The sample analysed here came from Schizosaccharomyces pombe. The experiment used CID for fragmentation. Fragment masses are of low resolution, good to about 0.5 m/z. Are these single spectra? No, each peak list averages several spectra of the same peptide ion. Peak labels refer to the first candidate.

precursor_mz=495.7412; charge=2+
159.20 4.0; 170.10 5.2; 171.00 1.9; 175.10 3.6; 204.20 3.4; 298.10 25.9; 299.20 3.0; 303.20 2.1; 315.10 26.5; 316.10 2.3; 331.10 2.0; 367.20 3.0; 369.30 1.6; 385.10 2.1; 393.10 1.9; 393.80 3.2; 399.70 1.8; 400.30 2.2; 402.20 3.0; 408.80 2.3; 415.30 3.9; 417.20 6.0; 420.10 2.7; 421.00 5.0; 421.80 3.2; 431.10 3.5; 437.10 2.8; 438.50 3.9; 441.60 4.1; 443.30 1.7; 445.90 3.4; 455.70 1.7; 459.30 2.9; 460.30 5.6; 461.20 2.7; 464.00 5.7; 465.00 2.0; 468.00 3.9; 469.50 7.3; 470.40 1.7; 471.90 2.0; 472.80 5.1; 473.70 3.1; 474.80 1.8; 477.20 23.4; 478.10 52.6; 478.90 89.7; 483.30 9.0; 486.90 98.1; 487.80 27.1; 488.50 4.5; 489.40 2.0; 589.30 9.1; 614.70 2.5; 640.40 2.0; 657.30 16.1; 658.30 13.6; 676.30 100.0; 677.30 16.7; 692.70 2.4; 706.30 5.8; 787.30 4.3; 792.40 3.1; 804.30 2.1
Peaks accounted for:
175.10	y1
298.10	b2-NH3
303.20	y2
315.10	b2
385.10	b3-NH3
402.20	b3
417.20	y3
486.90	precursor-H2O++
589.30	y5
676.30	y6
677.30	y6 iso1
787.30	y7-NH3
804.30	y7
Proposed sequence: WQSTANQR
Certainty: 99%
Next best: none in contention
Calculated mass: 989.4679 Da | Matched intensity: 45% | Order not shown by the fragments: T4-A5